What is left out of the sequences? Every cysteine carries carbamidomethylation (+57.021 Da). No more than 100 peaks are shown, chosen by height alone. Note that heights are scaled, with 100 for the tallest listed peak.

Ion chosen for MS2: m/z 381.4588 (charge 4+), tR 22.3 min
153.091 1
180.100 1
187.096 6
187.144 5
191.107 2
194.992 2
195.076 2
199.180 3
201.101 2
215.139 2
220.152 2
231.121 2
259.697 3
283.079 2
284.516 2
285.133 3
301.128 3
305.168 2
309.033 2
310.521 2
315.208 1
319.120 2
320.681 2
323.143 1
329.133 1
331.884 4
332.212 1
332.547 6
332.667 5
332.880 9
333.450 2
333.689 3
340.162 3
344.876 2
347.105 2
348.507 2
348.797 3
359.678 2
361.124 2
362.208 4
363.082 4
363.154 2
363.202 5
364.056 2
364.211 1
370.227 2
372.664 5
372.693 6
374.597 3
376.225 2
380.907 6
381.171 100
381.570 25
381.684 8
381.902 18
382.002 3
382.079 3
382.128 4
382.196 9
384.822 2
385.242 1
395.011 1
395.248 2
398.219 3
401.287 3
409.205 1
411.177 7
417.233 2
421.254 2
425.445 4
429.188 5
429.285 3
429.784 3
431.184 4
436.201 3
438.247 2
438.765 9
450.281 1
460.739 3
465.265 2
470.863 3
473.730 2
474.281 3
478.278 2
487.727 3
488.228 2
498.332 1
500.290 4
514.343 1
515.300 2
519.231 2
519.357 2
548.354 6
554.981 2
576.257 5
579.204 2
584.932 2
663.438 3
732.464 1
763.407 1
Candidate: HYQFASGAFLHIK(+4)
ID confidence: 0.99
Also possible: -
Elemental formula: C73H99[2H]4N19O17
Theoretical neutral mass: 1521.8030 Da
Precursor error: +2.0 ppm
Backbone bonds with an ion: 7 of 12
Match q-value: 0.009
Neutral mass: 1521.806 Da
Assignments: b2 at 301.128 | y7(2+) at 395.248 | y3 at 401.287 | b3-H2O at 411.177 | b3 at 429.188 | y8(2+) at 438.765 | y9(2+) at 474.281 | b4 at 576.257 | y6 at 732.464

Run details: This sample is of Homo sapiens origin. The study develops proteome birthdating, which barcodes proteins by their time of synthesis with NeuCode isotopic lysine labels, to measure turnover and the age distribution of ubiquitinated proteins in human cells. These two runs are vehicle (DMSO) treated replicates. Sample conditions: treatment: vehicle (DMSO). The protein sample was treated with trypsin for digestion. Peptides were fragmented with HCD and the spectra were recorded on Orbitrap Fusion Lumos.